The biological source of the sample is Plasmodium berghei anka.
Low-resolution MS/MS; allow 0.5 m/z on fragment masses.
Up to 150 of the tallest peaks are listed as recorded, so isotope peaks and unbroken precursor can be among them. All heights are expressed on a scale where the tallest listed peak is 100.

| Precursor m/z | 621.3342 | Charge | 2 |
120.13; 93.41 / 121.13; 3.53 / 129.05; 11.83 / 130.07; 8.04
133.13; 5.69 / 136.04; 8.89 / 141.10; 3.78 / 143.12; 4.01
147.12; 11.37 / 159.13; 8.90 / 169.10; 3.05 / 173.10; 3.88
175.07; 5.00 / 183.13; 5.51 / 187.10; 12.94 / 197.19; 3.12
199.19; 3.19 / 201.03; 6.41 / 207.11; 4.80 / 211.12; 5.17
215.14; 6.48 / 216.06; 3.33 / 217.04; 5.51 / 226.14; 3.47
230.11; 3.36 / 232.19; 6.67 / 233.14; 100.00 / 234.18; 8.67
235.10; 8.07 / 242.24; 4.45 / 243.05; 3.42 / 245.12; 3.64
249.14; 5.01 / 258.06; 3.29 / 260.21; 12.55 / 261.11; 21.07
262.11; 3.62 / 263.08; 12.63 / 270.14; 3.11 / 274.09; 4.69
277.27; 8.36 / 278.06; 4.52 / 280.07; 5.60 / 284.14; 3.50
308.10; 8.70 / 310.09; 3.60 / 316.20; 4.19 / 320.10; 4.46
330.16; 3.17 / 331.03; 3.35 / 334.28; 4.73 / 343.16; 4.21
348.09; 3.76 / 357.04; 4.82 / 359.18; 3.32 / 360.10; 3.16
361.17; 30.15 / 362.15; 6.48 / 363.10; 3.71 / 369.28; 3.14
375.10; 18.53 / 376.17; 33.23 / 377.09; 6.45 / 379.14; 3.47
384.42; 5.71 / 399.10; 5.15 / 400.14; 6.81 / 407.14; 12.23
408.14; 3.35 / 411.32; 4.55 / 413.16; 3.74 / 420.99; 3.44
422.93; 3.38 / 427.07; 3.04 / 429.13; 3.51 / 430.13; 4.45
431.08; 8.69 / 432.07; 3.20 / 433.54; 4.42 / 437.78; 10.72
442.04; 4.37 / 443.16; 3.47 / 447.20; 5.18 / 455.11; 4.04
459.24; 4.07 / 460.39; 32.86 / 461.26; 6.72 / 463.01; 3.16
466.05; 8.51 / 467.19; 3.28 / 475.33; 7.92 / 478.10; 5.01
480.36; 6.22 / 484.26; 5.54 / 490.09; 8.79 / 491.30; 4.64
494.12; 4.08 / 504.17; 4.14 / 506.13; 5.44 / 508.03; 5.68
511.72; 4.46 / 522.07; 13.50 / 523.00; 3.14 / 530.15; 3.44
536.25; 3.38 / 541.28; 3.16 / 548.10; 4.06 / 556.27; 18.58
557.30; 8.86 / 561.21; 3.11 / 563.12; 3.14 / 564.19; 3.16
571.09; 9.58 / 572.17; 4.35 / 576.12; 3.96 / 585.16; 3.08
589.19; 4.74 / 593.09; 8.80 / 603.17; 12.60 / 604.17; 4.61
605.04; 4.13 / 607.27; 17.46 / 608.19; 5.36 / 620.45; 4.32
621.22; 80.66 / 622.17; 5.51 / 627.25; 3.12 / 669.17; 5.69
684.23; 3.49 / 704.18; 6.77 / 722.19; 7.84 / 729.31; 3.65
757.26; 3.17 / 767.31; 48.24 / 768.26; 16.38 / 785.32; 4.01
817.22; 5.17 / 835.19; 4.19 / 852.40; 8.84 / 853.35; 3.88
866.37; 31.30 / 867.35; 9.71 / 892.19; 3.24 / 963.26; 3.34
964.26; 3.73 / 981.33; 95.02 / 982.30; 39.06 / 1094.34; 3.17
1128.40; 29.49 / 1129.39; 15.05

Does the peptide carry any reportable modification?
Yes - carbamidomethylation on C5.

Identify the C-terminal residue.
Lysine (K)

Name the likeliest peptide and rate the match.
1. LFDVC[Carbamidomethyl]FVTLK (high)

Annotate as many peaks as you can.
120.13: immonium F
129.05: y_1-H2O
147.12: y_1
233.14: a_2
260.21: y_2
261.11: b_2
348.09: a_3
361.17: y_3
362.15: y_3 13C
376.17: b_3
377.09: b_3 13C
447.20: a_4
460.39: y_4
461.26: y_4 13C
607.27: y_5
608.19: y_5 13C
767.31: y_6
768.26: y_6 13C
866.37: y_7
867.35: y_7 13C
981.33: y_8
1128.40: y_9
1129.39: y_9 13C

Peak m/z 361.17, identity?
The m/z 361.17 peak is y_3, meaning the last 3 residues (TLK), charge 1+.